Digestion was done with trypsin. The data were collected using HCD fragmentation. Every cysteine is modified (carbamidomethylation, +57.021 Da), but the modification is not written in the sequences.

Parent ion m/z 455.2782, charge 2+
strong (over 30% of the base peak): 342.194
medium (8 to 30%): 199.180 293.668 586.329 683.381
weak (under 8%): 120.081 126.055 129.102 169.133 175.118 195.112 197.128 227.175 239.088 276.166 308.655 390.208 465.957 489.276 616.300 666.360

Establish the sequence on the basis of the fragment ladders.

The precursor is at m/z 455.2782, its charge is 2+, and its neutral mass is 908.542 Da.

Stepping through the y ions from the C-terminus, beginning from water plus a proton (19.018):
y1 175.118: +156.100 = R
y? 390.208: +215.090 = a gap that could be N + T, or Q + S
y? 489.276: +99.068 = V
y? 586.329: +97.053 = P
y? 683.381: +97.052 = P
Gap from the last y ion to MH+: 226.17 = possibly L/I + L/I

That gives [gap 226.17]PPV[gap 215.090]R; these steps do not settle the rest.

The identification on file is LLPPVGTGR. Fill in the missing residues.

226.17: LL, 226.168 by calculation
215.090: GTG, 215.091 by calculation
The peptide's calculated mass is 908.544 Da.

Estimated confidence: very high, 99%
Peak assignments:
* 169.133 = int(PV-CO)
* 175.118 = y1
* 195.112 = int(PP)
* 197.128 = int(PV)
* 199.180 = a2
* 227.175 = b2
* 293.668 = y6++
* 342.194 = y7++
* 390.208 = y4
* 489.276 = y5
* 586.329 = y6
* 666.360 = y7-NH3
* 683.381 = y7